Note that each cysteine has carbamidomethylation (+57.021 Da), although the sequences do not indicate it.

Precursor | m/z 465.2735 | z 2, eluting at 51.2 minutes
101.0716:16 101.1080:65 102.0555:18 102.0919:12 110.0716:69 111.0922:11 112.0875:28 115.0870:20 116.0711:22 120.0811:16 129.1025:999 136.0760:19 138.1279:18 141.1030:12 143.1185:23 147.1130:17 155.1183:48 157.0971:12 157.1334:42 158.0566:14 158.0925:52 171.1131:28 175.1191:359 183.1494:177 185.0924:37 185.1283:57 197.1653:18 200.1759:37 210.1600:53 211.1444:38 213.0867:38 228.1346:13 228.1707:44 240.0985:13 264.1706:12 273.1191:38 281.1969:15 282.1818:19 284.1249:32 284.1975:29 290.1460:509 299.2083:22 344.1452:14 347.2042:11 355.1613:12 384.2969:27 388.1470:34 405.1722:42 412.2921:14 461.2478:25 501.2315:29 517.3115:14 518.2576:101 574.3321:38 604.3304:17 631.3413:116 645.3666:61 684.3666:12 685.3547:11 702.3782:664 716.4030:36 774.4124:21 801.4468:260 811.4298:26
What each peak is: {"175.1191": "y1 +R", "290.1460": "y2 +D", "405.1722": "y3 +D", "518.2576": "y4 +I", "631.3413": "y5 +I", "702.3782": "y6 +A", "801.4468": "y7 +V", "228.1707": "b2 +KV", "299.2083": "b3 +A", "412.2921": "b4 +I", "158.0925": "y1-NH3", "273.1191": "y2-NH3", "388.1470": "y3-NH3", "501.2315": "y4-NH3", "684.3666": "y6-H2O", "685.3547": "y6-NH3", "210.1600": "b2-H2O", "211.1444": "b2-NH3", "281.1969": "b3-H2O", "282.1818": "b3-NH3", "101.1080": "a1", "200.1759": "a2", "384.2969": "a4", "143.1185": "internal VA-CO", "157.1334": "internal AI-CO", "171.1131": "internal VA", "185.1283": "internal AI", "284.1975": "internal VAI", "344.1452": "internal IDD", "112.0875": "imm. R-NH3"}
Putative peptide: KVAIIDDR
Estimated probability: 99%
Chemical formula: C40H72N12O13
Explained intensity: 59%
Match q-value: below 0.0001
Taxon: Bordetella bronchiseptica
Precursor neutral mass: 928.532 Da
Residues the ladder does not order: none

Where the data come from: Taxonomy: Bordetella bronchiseptica. Experimental condition: material: cells; medium: Stainer-Scholte medium. The digestion used trypsin. These spectra were measured on Q Exactive.